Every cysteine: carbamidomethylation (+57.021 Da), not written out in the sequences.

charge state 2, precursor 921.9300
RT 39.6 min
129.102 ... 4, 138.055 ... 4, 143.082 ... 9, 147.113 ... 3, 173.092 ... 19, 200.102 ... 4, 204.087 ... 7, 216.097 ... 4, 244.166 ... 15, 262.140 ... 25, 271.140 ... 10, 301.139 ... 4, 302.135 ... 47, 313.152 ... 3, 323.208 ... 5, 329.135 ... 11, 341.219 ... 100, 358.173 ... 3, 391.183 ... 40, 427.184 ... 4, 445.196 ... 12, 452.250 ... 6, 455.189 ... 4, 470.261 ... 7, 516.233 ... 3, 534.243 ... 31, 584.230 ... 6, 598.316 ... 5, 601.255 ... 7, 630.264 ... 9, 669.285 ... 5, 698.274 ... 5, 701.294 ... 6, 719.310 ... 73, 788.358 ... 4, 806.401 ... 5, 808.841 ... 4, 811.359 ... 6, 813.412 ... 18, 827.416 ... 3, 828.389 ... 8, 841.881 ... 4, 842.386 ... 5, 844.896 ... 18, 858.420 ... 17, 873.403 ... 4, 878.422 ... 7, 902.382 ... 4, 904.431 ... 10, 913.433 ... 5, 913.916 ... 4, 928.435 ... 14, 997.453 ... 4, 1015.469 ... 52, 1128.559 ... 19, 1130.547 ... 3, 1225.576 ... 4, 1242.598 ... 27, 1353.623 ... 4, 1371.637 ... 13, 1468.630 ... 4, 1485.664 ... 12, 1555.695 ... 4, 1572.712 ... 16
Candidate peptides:
1. AAQSNENLSDSQQEPPK	99%
PTMs: none; Calculated monoisotopic mass: 1841.8391 Da; From protein: YLP motif-containing protein 1 (YLPM1, P49750); Position in protein: 895-911; Protein's organism: Homo sapiens; Observed mass: 1841.845 Da
Assignments: 147.113 = y1+ +K | 244.166 = y2+ +P | 341.219 = y3+ +P | 470.261 = y4+ +E | 598.316 = y5+ +Q | 813.412 = y7+ +SQ | 928.435 = y8+ +D | 1015.469 = y9+ +S | 1128.559 = y10+ +L | 1242.598 = y11+ +N | 1371.637 = y12+ +E | 1485.664 = y13+ +N | 1572.712 = y14+ +S | 143.082 = b2+ +AA | 271.140 = b3+ +Q | 358.173 = b4+ +S | 601.255 = b6+ +NE | 828.389 = b8+ +NL | 129.102 = y1-H2O+ | 323.208 = y3-H2O+ | 452.250 = y4-H2O+ | 997.453 = y9-H2O+ | 1225.576 = y11-NH3+ | 1353.623 = y12-H2O+ | 1555.695 = y14-NH3+ | 841.881 = y15-H2O++ | 842.386 = y15-NH3++ | 455.189 = b5-NH3+ | 584.230 = b6-NH3+ | 698.274 = b7-NH3+ | 811.359 = b8-NH3+ | 200.102 = internal AQ | 216.097 = internal QS

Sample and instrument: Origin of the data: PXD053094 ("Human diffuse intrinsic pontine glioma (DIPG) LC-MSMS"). Source organism: Homo sapiens. Recorded for this sample: material: anti-Flag immunoprecipitate from whole-cell lysate; extract: Flag affinity pull-down, SDS-PAGE gel bands. Digestion: trypsin. Spectra from Q Exactive HF, fragmentation method HCD.